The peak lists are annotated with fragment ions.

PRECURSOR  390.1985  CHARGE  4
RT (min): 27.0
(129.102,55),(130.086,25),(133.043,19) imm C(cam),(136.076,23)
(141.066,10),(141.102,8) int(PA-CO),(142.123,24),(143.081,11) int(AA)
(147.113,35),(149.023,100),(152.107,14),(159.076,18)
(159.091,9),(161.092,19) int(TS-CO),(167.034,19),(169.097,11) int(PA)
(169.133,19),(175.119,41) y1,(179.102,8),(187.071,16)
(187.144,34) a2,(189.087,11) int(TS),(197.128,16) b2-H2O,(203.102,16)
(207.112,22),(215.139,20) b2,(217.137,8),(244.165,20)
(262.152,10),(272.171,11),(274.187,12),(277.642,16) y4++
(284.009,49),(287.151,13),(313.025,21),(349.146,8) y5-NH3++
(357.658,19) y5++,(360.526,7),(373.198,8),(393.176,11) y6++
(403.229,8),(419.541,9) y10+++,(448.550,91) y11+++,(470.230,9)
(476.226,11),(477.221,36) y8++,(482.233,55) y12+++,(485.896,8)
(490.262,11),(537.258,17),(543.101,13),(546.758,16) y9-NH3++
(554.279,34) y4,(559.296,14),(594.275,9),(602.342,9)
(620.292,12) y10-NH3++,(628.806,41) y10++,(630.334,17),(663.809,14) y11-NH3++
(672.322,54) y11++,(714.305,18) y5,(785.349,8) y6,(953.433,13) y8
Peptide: LTSFRPAAC[Carbamidomethyl]ANH[Carbamidomethyl]R
P(correct): 0.70
Observed mass: 1556.765 Da

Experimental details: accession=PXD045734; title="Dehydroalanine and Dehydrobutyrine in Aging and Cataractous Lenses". Sample origin: Homo sapiens. Recorded for this sample: material: lens fiber cells; extract: urea-insoluble fraction; lens region: cortex. The protease used was trypsin. Precursors were fragmented using HCD; instrument: Q Exactive.